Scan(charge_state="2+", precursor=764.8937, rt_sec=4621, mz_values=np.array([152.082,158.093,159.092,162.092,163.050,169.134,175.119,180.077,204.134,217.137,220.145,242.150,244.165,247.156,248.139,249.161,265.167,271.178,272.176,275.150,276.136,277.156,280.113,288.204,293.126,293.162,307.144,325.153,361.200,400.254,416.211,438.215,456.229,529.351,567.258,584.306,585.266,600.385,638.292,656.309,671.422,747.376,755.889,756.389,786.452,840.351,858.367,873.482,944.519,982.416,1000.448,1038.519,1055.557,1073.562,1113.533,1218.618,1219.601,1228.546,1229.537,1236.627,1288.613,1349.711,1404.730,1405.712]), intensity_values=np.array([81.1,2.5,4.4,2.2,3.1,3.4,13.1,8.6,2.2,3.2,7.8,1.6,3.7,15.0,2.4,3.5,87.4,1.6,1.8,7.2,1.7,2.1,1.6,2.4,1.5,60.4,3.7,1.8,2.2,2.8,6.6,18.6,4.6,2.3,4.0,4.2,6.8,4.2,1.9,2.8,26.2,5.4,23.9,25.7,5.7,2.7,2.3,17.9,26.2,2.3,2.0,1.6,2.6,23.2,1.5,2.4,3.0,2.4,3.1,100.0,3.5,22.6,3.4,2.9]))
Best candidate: (ac)-HIYEASDAALQLR (medium)
Observed mass: 1527.773 Da
Interpreted peaks: 175.12 y1; 288.20 y2; 529.35 y4; 600.39 y5; 671.42 y6; 786.45 y7; 873.48 y8; 944.52 y9; 1073.56 y10; 1236.63 y11; 1349.71 y12; 180.08 b1; 293.16 b2; 456.23 b3; 585.27 b4; 656.31 b5; 858.37 b7; 1000.45 b9; 1113.53 b10; 158.09 y1-NH3; 271.18 y2-NH3; 1055.56 y10-H2O; 1218.62 y11-H2O; 1219.60 y11-NH3; 275.15 b2-H2O; 438.22 b3-H2O; 567.26 b4-H2O; 638.29 b5-H2O; 840.35 b7-H2O; 152.08 a1; 265.17 a2; 755.89 precursor-H2O 2+; 242.15 internal LQ; 249.16 internal IY-CO; 277.16 internal IY; 756.39 precursor-H2O 2+ isotope

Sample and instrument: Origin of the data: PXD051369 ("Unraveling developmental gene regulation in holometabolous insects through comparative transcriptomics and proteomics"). Material from Bombyx mori was analysed. Recorded for this sample: material: whole animal; time: pupa, day 3 post-pupation; stage: pupa. The peptides come from proteins digested with trypsin. How were the spectra acquired? On Orbitrap Exploris 480, using HCD.